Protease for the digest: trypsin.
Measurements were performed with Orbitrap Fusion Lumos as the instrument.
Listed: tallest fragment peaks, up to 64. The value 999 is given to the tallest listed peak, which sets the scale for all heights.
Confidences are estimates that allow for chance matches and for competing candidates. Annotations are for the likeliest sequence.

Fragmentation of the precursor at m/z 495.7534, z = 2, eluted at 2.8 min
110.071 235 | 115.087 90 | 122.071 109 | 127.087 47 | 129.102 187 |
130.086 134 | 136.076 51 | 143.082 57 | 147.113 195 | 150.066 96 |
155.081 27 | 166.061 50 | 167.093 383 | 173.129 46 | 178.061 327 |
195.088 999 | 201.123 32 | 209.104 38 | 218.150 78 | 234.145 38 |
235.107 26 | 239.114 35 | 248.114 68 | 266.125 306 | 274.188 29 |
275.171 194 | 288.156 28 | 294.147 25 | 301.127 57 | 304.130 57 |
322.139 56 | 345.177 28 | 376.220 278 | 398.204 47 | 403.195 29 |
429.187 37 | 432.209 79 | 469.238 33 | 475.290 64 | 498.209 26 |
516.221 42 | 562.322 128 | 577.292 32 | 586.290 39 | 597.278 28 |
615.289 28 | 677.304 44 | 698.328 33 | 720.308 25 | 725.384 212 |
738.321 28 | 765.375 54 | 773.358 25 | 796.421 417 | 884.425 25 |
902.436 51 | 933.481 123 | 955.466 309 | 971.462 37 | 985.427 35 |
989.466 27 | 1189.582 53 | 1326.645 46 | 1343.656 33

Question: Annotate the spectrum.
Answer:
mz,ion
147.113,y(1) +K
218.150,y(2) +A
275.171,y(3) +G
376.220,y(4) +T
475.290,y(5) +V
562.322,y(6) +S
725.384,y(7) +Y
796.421,y(8) +A
933.481,y(9) +H
195.088,b(2) +GH
266.125,b(3) +A
429.187,b(4) +Y
516.221,b(5) +S
615.289,b(6) +V
773.358,b(8) +TG
129.102,y(1)-H2O
130.086,y(1)-NH3
201.123,y(2)-NH3
248.114,b(3)-H2O
498.209,b(5)-H2O
597.278,b(6)-H2O
698.328,b(7)-H2O
167.093,a(2)
209.104,int(HA)
235.107,int(AY)
288.156,int(SVT)
304.130,int(AYS-H2O)
322.139,int(AYS)
345.177,int(SVTG)
110.071,imm(H)
136.076,imm(Y)

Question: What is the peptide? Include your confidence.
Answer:
1) GHAYSVTGAK - 0.99